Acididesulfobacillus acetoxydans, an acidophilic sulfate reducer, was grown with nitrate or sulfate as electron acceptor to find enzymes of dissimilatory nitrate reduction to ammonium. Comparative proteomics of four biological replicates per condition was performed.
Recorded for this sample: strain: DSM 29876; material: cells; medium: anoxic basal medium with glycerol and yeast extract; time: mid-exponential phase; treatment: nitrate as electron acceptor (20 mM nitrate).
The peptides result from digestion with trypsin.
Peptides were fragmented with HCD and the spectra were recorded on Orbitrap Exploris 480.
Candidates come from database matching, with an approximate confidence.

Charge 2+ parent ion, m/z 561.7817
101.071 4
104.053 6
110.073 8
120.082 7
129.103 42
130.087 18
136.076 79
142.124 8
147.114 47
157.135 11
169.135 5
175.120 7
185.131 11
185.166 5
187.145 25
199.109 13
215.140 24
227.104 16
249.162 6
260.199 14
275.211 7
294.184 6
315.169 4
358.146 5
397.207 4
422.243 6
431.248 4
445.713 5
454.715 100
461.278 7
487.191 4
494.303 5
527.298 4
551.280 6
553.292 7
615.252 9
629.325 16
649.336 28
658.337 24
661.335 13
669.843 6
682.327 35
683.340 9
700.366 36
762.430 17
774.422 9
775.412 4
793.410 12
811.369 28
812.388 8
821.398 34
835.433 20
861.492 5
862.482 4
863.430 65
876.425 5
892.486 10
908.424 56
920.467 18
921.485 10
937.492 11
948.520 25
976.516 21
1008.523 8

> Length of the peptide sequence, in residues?
The peptide is 9 residues long.

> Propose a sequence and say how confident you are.
LTPEMEQFK
Probability: 99%
Other candidates: none found

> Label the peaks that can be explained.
[(454.715, "y7++"), (908.424, "y7"), (147.114, "y1"), (129.103, "y1-H2O"), (682.327, "y5"), (811.369, "y6"), (187.145, "a2"), (215.140, "b2"), (130.087, "y1-NH3"), (615.252, "int(PEMEQ)"), (120.082, "imm. F"), (104.053, "imm. M"), (294.184, "y2"), (422.243, "y3"), (358.146, "int(PEM)"), (445.713, "y7-H2O++"), (487.191, "int(PEME)"), (101.071, "imm. Q")]
Likely interfering peptide: LREAGMYVIGMGEKK (3+), giving y2 275.211, y4 461.278, b5 527.298, y6 649.336, b6 658.337, b7 821.398, y8 861.492, b8 920.467